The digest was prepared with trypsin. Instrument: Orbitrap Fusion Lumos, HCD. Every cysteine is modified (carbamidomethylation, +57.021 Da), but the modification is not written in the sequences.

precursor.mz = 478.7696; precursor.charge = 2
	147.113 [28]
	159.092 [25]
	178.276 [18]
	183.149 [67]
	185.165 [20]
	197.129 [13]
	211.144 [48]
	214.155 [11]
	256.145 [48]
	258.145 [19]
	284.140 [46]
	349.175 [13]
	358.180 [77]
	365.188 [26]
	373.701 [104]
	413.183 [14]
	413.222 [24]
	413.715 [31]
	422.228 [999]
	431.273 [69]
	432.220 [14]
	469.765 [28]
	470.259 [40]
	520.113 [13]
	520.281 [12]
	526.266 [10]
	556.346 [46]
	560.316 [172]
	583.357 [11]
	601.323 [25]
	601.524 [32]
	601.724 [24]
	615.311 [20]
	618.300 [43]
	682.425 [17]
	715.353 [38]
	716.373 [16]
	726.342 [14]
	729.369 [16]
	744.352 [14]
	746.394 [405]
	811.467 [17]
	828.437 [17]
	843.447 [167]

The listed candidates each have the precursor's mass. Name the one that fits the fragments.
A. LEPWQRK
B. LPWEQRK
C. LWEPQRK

It's B: LPWEQRK. The b and y ion matches total 5 for A, 9 for B and 5 for C.

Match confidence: 99%
Labelled peaks: 147.113: y1, 431.273: y3, 560.316: y4, 746.394: y5, 373.701: y5 2+, 843.447: y6, 422.228: y6 2+, 211.144: b2, 526.266: b4, 729.369: y5-NH3, 365.188: y5-NH3 2+, 413.222: y6-H2O 2+, 413.715: y6-NH3 2+, 183.149: a2, 469.765: precursor-H2O 2+, 470.259: precursor-NH3 2+, 256.145: PW-CO internal, 284.140: PW internal, 413.183: PWE internal, 159.092: immonium W